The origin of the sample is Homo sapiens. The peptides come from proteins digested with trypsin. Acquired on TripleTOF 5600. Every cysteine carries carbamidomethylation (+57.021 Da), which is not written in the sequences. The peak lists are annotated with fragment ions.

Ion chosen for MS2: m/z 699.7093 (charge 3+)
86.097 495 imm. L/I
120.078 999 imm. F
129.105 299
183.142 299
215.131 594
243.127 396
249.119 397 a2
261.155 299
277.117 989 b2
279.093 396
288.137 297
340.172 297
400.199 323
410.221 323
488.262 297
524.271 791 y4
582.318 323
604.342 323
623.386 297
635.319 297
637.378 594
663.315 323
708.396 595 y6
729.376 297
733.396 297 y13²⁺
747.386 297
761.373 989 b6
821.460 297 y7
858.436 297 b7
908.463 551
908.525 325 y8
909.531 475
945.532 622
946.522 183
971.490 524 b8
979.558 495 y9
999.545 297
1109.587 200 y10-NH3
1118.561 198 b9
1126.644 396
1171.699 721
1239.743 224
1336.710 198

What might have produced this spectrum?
{"FEIEIEPIFASLALYDVK": "probable"}

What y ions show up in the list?
y4, y6, y7, y8, y9 and y13.

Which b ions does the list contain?
b2, b6, b7, b8 and b9.

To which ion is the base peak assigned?
Assignment for m/z 120.078: imm. F, i.e. the immonium ion of phenylalanine.